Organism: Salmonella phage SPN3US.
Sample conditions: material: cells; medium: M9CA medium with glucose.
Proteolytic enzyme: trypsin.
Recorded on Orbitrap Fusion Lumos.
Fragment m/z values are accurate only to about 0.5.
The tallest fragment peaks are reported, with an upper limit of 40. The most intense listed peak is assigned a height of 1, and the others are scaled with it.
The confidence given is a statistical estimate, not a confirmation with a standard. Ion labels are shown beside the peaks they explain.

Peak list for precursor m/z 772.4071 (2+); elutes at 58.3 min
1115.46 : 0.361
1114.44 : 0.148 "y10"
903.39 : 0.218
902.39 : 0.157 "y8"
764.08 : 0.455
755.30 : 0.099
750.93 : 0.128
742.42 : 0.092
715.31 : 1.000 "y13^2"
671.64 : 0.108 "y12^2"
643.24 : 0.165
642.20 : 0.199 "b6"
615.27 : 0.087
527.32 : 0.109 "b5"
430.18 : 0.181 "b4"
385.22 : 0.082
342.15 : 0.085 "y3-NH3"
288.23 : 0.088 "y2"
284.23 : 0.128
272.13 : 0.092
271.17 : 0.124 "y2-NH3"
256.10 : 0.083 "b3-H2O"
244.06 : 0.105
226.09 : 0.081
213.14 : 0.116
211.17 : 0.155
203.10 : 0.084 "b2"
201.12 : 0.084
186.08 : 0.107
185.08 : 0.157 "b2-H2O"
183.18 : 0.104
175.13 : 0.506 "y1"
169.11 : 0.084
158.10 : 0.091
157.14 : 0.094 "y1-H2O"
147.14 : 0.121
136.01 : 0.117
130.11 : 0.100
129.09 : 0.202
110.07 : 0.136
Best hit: DSARPDETISLALR
Estimated probability: 99%
Calculated monoisotopic mass: 1542.8002 Da
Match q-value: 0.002
Protein match: Uncharacterized protein (SPN3US_0117, G5DEL0)
Position in protein: 32-45
Species: Salmonella phage
Observed mass: 1542.800 Da